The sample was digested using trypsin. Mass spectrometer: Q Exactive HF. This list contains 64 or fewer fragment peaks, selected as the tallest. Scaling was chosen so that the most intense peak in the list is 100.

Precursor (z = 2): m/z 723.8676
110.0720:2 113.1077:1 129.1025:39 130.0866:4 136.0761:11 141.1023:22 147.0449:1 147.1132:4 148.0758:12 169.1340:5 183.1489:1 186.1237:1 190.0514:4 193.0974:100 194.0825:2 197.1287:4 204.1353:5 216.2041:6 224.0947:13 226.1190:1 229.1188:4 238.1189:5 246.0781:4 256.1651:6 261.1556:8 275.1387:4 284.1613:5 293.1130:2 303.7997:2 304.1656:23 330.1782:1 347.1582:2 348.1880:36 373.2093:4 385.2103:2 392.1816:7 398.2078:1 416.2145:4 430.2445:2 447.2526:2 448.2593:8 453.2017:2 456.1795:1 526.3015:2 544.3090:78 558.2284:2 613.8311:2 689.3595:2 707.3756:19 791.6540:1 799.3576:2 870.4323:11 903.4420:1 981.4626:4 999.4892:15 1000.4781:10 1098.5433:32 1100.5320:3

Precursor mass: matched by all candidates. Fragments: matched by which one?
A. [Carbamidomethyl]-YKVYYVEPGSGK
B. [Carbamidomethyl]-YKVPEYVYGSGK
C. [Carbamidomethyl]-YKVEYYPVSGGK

(C)
b and y ions matched: 7 for A, 7 for B and 14 for C.

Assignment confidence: probable, 90%
Annotated peaks: a1 (193.0974), y6 (544.3090), y1-H2O (129.1025), y4 (348.1880), y10 (1098.5433), y7 (707.3756), y9 (999.4892), y8 (870.4323), immonium Y (136.0761), b7 (1000.4781), y3 (261.1556), b3 (448.2593), int. VEY (392.1816), y2 (204.1353), int. PV-CO (169.1340), int. PVS (284.1613), int. PV (197.1287), int. VE (229.1188), y1 (147.1132), y9-H2O (981.4626), y1-NH3 (130.0866), y6-H2O (526.3015), y7-H2O (689.3595), y11++ (613.8311), y5 (447.2526), int. EY (293.1130), b3-H2O (430.2445), y2-H2O (186.1237), b6 (903.4420), int. EYY (456.1795), y4-H2O (330.1782)